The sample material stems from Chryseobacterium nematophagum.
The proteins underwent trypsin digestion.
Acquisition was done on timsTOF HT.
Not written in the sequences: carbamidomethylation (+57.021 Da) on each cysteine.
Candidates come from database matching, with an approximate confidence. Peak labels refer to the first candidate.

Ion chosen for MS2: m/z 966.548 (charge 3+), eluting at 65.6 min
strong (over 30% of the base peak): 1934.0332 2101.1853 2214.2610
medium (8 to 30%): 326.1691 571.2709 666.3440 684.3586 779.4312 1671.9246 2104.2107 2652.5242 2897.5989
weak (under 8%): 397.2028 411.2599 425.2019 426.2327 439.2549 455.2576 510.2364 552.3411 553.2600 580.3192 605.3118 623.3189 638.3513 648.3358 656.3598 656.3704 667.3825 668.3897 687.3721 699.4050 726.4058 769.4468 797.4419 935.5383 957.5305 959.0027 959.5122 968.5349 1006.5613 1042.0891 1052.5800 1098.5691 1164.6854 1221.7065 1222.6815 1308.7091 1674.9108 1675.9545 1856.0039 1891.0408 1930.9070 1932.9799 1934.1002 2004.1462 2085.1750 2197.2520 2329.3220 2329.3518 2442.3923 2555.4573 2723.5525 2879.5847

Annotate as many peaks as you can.
int PID = 326.1691, int PLNT = 426.2327, int PIDI = 439.2549, int PIDII = 552.3411, b6-H2O = 553.2600, b6 = 571.2709, a7 = 656.3598, b7-H2O = 666.3440, y12-H2O(2+) = 667.3825, b7 = 684.3586, y6 = 699.4050, a8 = 769.4468, b8-H2O = 779.4312, b8 = 797.4419, y8 = 935.5383, y9 = 1006.5613, y19-H2O(2+) = 1042.0891, y22(2+) = 1221.7065, b12 = 1222.6815, y15 = 1675.9545, y17 = 1891.0408, y18 = 2004.1462, y19 = 2101.1853, y20-NH3 = 2197.2520, y20 = 2214.2610, y22 = 2442.3923, y23 = 2555.4573, y24 = 2652.5242, y25 = 2723.5525

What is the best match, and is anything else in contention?
1. SSAPIDIIPLNTPNLFVVAVHPQVEVK	0.99

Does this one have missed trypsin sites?
None were missed.

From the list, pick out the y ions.
y6, y8, y9, y15, y17, y18, y19, y20, y22, y23, y24 and y25.

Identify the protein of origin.
Homoserine kinase (thrB, A0A3M7L8M5), residues 153 to 179.